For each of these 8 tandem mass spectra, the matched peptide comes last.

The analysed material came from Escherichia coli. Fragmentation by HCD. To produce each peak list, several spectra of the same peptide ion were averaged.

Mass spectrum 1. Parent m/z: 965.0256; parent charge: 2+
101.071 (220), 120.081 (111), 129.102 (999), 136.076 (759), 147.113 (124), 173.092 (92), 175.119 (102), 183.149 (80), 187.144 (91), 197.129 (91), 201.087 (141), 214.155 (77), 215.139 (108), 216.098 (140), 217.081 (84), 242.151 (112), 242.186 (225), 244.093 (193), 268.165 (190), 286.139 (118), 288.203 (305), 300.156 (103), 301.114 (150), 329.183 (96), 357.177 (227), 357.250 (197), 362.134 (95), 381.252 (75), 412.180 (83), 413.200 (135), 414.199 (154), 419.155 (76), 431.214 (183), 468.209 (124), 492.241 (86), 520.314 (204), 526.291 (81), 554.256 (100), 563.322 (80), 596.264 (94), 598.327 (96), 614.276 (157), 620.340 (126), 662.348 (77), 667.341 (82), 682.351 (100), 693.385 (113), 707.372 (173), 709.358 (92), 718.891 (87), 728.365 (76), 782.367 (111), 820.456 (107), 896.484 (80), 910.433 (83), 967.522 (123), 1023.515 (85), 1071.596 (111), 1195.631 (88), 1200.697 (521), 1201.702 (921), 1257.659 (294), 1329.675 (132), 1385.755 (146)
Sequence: TLDTIKGEGWAAIVADLR
Estimated confidence: probable
Interpreted peaks:
101.071 220 ?
120.081 111 ?
129.102 999 ?
136.076 759 ?
147.113 124 ?
173.092 92 ?
175.119 102 y1
183.149 80 ?
187.144 91 a2
197.129 91 b2-H2O
201.087 141 ?
214.155 77 ?
215.139 108 b2
216.098 140 ?
217.081 84 ?
242.151 112 ?
242.186 225 ?
244.093 193 ?
268.165 190 ?
286.139 118 ?
288.203 305 y2
300.156 103 ?
301.114 150 ?
329.183 96 ?
357.177 227 ?
357.250 197 ?
362.134 95 ?
381.252 75 ?
412.180 83 ?
413.200 135 b4-H2O
414.199 154 ?
419.155 76 ?
431.214 183 b4
468.209 124 ?
492.241 86 ?
520.314 204 ?
526.291 81 b5-H2O
554.256 100 ?
563.322 80 ?
596.264 94 ?
598.327 96 ?
614.276 157 ?
620.340 126 ?
662.348 77 ?
667.341 82 ?
682.351 100 ?
693.385 113 y13^2
707.372 173 ?
709.358 92 ?
718.891 87 ?
728.365 76 ?
782.367 111 ?
820.456 107 ?
896.484 80 ?
910.433 83 ?
967.522 123 ?
1023.515 85 ?
1071.596 111 y10
1195.631 88 ?
1200.697 521 ?
1201.702 921 ?
1257.659 294 y12
1329.675 132 ?
1385.755 146 y13

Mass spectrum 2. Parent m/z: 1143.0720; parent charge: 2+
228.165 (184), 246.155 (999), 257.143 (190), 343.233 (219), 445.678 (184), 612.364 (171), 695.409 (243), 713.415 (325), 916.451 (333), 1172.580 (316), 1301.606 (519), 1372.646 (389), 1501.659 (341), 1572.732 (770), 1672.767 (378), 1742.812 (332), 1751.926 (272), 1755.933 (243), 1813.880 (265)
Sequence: TKLEAAVAEAEQQGEAALNDAR
Estimated confidence: probable
Interpreted peaks:
228.165 184 ?
246.155 999 y2
257.143 190 ?
343.233 219 b3
445.678 184 ?
612.364 171 ?
695.409 243 b7-H2O
713.415 325 b7
916.451 333 y9
1172.580 316 y11
1301.606 519 y12
1372.646 389 y13
1501.659 341 y14
1572.732 770 y15
1672.767 378 ?
1742.812 332 y17
1751.926 272 ?
1755.933 243 ?
1813.880 265 y18

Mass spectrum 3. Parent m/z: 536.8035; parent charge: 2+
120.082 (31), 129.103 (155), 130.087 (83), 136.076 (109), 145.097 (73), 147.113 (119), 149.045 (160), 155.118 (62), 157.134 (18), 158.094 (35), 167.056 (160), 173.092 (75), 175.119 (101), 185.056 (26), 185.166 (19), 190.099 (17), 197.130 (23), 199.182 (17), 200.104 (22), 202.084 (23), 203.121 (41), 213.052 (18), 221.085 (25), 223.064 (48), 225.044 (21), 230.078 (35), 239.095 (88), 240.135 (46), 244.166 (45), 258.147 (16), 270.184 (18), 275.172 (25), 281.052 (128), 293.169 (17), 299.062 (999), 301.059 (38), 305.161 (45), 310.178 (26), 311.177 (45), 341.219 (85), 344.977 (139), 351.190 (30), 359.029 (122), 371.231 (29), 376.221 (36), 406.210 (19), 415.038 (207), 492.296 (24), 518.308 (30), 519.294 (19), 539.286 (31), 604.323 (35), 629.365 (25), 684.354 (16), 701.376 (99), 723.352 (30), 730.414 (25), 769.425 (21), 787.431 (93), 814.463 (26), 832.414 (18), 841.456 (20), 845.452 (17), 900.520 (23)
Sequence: TAIGTGLNTPK
Estimated confidence: probable
Interpreted peaks:
120.082 31 ?
129.103 155 y1-H2O
130.087 83 y1-NH3
136.076 109 ?
145.097 73 a2
147.113 119 y1
149.045 160 ?
155.118 62 ?
157.134 18 ?
158.094 35 ?
167.056 160 ?
173.092 75 b2
175.119 101 ?
185.056 26 ?
185.166 19 ?
190.099 17 ?
197.130 23 ?
199.182 17 ?
200.104 22 ?
202.084 23 ?
203.121 41 ?
213.052 18 ?
221.085 25 ?
223.064 48 ?
225.044 21 ?
230.078 35 ?
239.095 88 ?
240.135 46 ?
244.166 45 y2
258.147 16 ?
270.184 18 ?
275.172 25 ?
281.052 128 ?
293.169 17 ?
299.062 999 ?
301.059 38 ?
305.161 45 ?
310.178 26 ?
311.177 45 ?
341.219 85 ?
344.977 139 ?
351.190 30 ?
359.029 122 ?
371.231 29 ?
376.221 36 ?
406.210 19 ?
415.038 207 ?
492.296 24 ?
518.308 30 ?
519.294 19 ?
539.286 31 ?
604.323 35 ?
629.365 25 y6
684.354 16 ?
701.376 99 ?
723.352 30 ?
730.414 25 y7
769.425 21 y8-H2O
787.431 93 y8
814.463 26 ?
832.414 18 ?
841.456 20 ?
845.452 17 ?
900.520 23 y9

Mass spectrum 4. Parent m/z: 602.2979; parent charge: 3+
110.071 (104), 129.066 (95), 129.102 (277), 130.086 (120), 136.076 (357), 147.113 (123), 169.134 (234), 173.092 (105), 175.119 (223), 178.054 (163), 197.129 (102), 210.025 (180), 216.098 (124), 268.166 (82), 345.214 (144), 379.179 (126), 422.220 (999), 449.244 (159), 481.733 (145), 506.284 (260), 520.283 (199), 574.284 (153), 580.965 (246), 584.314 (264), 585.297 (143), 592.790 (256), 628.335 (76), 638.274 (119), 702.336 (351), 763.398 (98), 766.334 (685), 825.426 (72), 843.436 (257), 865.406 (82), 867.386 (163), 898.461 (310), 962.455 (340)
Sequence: TNDKRIDPVGAC[+57.0215]VGM[+15.9949]R
Estimated confidence: probable
Interpreted peaks:
110.071 104 ?
129.066 95 internal GA
129.102 277 ?
130.086 120 ?
136.076 357 ?
147.113 123 ?
169.134 234 internal PV-CO
173.092 105 ?
175.119 223 y1
178.054 163 ?
197.129 102 internal PV
210.025 180 ?
216.098 124 b2
268.166 82 ?
345.214 144 ?
379.179 126 y3
422.220 999 b7^2
449.244 159 ?
481.733 145 y9^2
506.284 260 ?
520.283 199 b9^2
574.284 153 y5-CH4SO
580.965 246 prec-CH4SO^3
584.314 264 b11^2
585.297 143 ?
592.790 256 ?
628.335 76 ?
638.274 119 y5
702.336 351 y7-CH4SO
763.398 98 ?
766.334 685 y7
825.426 72 b7-H2O
843.436 257 b7
865.406 82 y8
867.386 163 ?
898.461 310 y9-CH4SO
962.455 340 y9

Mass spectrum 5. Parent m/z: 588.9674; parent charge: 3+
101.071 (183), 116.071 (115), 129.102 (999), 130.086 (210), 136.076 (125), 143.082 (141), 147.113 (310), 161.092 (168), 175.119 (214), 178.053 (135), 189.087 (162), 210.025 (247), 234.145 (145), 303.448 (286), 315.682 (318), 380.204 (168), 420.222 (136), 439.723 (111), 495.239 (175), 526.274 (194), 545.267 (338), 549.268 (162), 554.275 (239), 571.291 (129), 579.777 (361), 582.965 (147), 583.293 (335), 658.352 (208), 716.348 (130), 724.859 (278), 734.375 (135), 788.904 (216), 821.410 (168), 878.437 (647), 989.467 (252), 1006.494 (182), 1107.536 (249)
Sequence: STKNNITQGSGKEWSK
Estimated confidence: confident
Interpreted peaks:
101.071 183 immonium Q
116.071 115 ?
129.102 999 y1-H2O
130.086 210 y1-NH3
136.076 125 ?
143.082 141 ?
147.113 310 y1
161.092 168 a2
175.119 214 ?
178.053 135 ?
189.087 162 b2
210.025 247 ?
234.145 145 y2
303.448 286 ?
315.682 318 ?
380.204 168 b7^2
420.222 136 y3
439.723 111 y8^2
495.239 175 y9-NH3^2
526.274 194 y14^3
545.267 338 b5
549.268 162 y4
554.275 239 y10^2
571.291 129 ?
579.777 361 ?
582.965 147 prec-H2O^3
583.293 335 prec-NH3^3
658.352 208 b6
716.348 130 ?
724.859 278 y13^2
734.375 135 ?
788.904 216 y14^2
821.410 168 y7
878.437 647 y8
989.467 252 y9-NH3
1006.494 182 y9
1107.536 249 y10

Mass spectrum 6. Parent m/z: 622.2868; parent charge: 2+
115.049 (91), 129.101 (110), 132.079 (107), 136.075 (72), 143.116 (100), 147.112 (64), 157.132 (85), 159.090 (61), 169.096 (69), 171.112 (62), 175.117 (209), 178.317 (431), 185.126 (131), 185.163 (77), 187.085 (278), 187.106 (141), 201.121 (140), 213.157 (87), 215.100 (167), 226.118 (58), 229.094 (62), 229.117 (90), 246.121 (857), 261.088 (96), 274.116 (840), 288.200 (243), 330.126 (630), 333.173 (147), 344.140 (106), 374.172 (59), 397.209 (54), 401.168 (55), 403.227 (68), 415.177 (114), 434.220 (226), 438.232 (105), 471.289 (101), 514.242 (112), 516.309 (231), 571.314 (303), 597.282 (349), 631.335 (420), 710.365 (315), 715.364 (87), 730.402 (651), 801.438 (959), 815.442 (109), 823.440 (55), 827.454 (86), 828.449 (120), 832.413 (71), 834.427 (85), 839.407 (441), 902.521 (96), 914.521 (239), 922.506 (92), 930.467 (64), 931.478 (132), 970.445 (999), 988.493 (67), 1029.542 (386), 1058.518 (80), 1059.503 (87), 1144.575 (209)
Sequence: SWMEIYTGEK
Estimated confidence: confident
Interpreted peaks:
115.049 91 ?
129.101 110 y1-H2O
132.079 107 ?
136.075 72 immonium Y
143.116 100 ?
147.112 64 y1
157.132 85 ?
159.090 61 immonium W
169.096 69 ?
171.112 62 ?
175.117 209 ?
178.317 431 ?
185.126 131 ?
185.163 77 ?
187.085 278 ?
187.106 141 ?
201.121 140 ?
213.157 87 ?
215.100 167 ?
226.118 58 ?
229.094 62 ?
229.117 90 ?
246.121 857 a2
261.088 96 ?
274.116 840 b2
288.200 243 ?
330.126 630 ?
333.173 147 y3
344.140 106 ?
374.172 59 internal MEI
397.209 54 ?
401.168 55 ?
403.227 68 ?
415.177 114 ?
434.220 226 y4
438.232 105 ?
471.289 101 ?
514.242 112 ?
516.309 231 ?
571.314 303 ?
597.282 349 y5
631.335 420 ?
710.365 315 y6
715.364 87 ?
730.402 651 ?
801.438 959 ?
815.442 109 ?
823.440 55 ?
827.454 86 ?
828.449 120 ?
832.413 71 ?
834.427 85 ?
839.407 441 y7
902.521 96 ?
914.521 239 ?
922.506 92 ?
930.467 64 ?
931.478 132 ?
970.445 999 y8
988.493 67 ?
1029.542 386 ?
1058.518 80 ?
1059.503 87 ?
1144.575 209 ?

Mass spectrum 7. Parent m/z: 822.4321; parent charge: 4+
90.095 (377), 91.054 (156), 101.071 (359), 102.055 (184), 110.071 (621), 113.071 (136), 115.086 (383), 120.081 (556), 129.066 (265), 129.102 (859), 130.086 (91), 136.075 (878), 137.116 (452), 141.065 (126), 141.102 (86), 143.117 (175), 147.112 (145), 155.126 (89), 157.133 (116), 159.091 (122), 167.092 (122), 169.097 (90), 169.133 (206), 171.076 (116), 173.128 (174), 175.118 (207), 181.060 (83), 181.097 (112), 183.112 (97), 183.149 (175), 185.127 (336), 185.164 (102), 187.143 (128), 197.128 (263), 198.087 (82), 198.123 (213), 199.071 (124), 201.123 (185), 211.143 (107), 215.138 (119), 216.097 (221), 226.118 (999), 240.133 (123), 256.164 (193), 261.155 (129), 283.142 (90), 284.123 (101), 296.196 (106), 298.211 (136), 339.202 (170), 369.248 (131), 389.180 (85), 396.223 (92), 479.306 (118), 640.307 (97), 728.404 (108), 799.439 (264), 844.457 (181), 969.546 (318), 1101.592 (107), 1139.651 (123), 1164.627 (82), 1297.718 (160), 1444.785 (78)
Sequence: TNPQLGVATEKVTDPQYFGTGLGIAVRPDNK
Estimated confidence: probable
Interpreted peaks:
90.095 377 ?
91.054 156 ?
101.071 359 immonium Q
102.055 184 immonium E
110.071 621 ?
113.071 136 ?
115.086 383 ?
120.081 556 immonium F
129.066 265 ?
129.102 859 y1-H2O
130.086 91 y1-NH3
136.075 878 immonium Y
137.116 452 ?
141.065 126 ?
141.102 86 ?
143.117 175 ?
147.112 145 y1
155.126 89 ?
157.133 116 ?
159.091 122 ?
167.092 122 ?
169.097 90 ?
169.133 206 ?
171.076 116 ?
173.128 174 ?
175.118 207 ?
181.060 83 ?
181.097 112 ?
183.112 97 ?
183.149 175 ?
185.127 336 ?
185.164 102 ?
187.143 128 ?
197.128 263 ?
198.087 82 b2-H2O
198.123 213 ?
199.071 124 b2-NH3
201.123 185 ?
211.143 107 ?
215.138 119 ?
216.097 221 b2
226.118 999 ?
240.133 123 ?
256.164 193 ?
261.155 129 y2
283.142 90 ?
284.123 101 ?
296.196 106 ?
298.211 136 ?
339.202 170 internal PQL
369.248 131 ?
389.180 85 internal PQY
396.223 92 internal PQLG
479.306 118 ?
640.307 97 ?
728.404 108 y6
799.439 264 y7
844.457 181 ?
969.546 318 y9
1101.592 107 ?
1139.651 123 ?
1164.627 82 ?
1297.718 160 y13
1444.785 78 y14

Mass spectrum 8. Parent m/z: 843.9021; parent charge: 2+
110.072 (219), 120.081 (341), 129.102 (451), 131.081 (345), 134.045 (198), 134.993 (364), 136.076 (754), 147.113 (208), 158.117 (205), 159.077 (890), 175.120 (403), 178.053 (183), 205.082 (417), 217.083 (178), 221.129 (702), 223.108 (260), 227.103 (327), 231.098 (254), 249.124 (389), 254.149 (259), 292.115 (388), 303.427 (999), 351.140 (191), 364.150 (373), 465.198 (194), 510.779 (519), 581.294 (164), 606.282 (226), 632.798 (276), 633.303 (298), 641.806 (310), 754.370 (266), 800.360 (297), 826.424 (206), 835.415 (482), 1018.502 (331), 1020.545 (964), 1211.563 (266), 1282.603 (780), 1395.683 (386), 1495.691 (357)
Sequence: TFDTPTHPNSLALSAD
Estimated confidence: confident
Interpreted peaks:
110.072 219 immonium H
120.081 341 immonium F
129.102 451 ?
131.081 345 internal SA-CO
134.045 198 y1
134.993 364 ?
136.076 754 ?
147.113 208 ?
158.117 205 ?
159.077 890 internal SA
175.120 403 ?
178.053 183 ?
205.082 417 y2
217.083 178 internal DT
221.129 702 a2
223.108 260 ?
227.103 327 ?
231.098 254 ?
249.124 389 b2
254.149 259 ?
292.115 388 y3
303.427 999 ?
351.140 191 ?
364.150 373 b3
465.198 194 b4
510.779 519 ?
581.294 164 ?
606.282 226 b11^2
632.798 276 b12-H2O^2
633.303 298 b12-NH3^2
641.806 310 b12^2
754.370 266 ?
800.360 297 b7
826.424 206 ?
835.415 482 ?
1018.502 331 ?
1020.545 964 ?
1211.563 266 b11
1282.603 780 b12
1395.683 386 b13
1495.691 357 ?